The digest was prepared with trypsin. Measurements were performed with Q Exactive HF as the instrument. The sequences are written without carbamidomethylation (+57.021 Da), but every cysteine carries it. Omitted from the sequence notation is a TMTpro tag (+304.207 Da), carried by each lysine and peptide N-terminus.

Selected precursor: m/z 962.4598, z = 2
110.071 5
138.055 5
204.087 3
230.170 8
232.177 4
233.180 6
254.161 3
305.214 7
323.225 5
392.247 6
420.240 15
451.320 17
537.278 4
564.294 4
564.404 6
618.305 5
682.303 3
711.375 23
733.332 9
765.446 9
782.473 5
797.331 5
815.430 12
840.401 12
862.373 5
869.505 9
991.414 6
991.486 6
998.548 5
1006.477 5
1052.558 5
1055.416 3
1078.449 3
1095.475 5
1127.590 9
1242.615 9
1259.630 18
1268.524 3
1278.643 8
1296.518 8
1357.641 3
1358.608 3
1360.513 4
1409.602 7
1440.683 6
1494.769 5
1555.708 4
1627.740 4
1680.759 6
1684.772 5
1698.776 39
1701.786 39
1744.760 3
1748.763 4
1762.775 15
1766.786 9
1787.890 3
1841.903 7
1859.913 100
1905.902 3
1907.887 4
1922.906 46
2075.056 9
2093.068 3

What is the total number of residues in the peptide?
The peptide has 10 residues.

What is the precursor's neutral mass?
It comes to 1922.905 Da, via (m/z − 1.00728) × 2.

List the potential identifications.
DM[Oxidation]DDEESW[Dioxidation]IK
Match probability: 0.90
Next best: none in contention

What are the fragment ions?
451.320 y(1)
564.404 y(2)
782.473 y(3)
869.505 y(4)
998.548 y(5)
1127.590 y(6)
564.294 y(6)++
1242.615 y(7)
1357.641 y(8)
420.240 b(1)
682.303 b(3)
797.331 b(4)
1055.416 b(6)
1360.513 b(8)
765.446 y(3)-NH3
1440.683 y(9)-CH4SO
618.305 b(3)-CH4SO
733.332 b(4)-CH4SO
862.373 b(5)-CH4SO
991.414 b(6)-CH4SO
1078.449 b(7)-CH4SO
1296.518 b(8)-CH4SO
1409.602 b(9)-CH4SO
392.247 a(1)
305.214 cleaved tag

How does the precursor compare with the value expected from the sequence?
The theoretical value, m/z 962.4605, yields a relative error of -0.7 ppm.

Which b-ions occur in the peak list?
b1, b3, b4, b6 and b8.